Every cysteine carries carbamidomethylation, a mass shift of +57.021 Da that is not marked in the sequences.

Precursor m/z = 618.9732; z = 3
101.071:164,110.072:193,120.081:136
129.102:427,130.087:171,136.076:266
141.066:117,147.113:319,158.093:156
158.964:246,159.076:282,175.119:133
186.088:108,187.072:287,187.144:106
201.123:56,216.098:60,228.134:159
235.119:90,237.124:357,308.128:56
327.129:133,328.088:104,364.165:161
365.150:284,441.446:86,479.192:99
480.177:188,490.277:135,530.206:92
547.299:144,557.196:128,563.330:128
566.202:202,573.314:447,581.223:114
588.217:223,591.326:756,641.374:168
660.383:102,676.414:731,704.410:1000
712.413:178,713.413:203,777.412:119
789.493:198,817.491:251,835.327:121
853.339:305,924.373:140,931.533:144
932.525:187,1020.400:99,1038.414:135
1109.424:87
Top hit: RVYATILNAGTN(deam)TDGCK
Estimated probability: 50%
Also possible: something unlisted - 50%
Observed mass: 1853.898 Da
What each peak is: 147.113 is y1, 364.165 is y3, 479.192 is y4, 853.339 is y8, 924.373 is y9, 1038.414 is y10, 490.277 is b4, 591.326 is b5, 704.410 is b6, 817.491 is b7, 931.533 is b8, 129.102 is y1-H2O, 130.087 is y1-NH3, 835.327 is y8-H2O, 1020.400 is y10-H2O, 120.081 is b2-NH3(2+), 573.314 is b5-H2O, 563.330 is a5, 676.414 is a6, 789.493 is a7, 141.066 is GT-H2O internal, 158.093 is NA-CO internal, 159.076 is GT internal, 186.088 is NA internal, 228.134 is LN internal, 136.076 is immonium Y

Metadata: Sample source (organism): Rattus norvegicus. Experimental condition: method: nanoLC-MS/MS, data-dependent acquisition, label-free. Enzymatic digestion was performed using trypsin.